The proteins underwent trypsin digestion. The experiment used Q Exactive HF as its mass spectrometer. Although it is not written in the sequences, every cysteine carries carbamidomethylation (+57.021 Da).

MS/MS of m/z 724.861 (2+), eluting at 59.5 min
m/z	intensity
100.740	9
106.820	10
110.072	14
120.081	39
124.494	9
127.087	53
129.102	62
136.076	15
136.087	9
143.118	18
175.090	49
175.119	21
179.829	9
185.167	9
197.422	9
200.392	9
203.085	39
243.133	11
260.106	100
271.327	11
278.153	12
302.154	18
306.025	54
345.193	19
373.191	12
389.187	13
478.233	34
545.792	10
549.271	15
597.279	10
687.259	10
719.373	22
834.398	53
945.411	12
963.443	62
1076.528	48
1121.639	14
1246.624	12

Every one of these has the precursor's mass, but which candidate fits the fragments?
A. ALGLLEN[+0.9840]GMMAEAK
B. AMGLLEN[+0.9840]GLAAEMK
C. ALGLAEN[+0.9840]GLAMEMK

Answer: B
The matched b and y ions number 1 for A, 11 for B and 1 for C.

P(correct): 99%
Peak labels: 260.106 b3; 963.443 y9; 129.102 y1-H2O; 834.398 y8; 175.090 a2; 1076.528 y10; 203.085 b2; 478.233 y4; 719.373 y7; 345.193 a4; 302.154 MGL internal; 549.271 y5; 389.187 y3-H2O; 373.191 b4; 1246.624 y12; 278.153 y2; 243.133 LE internal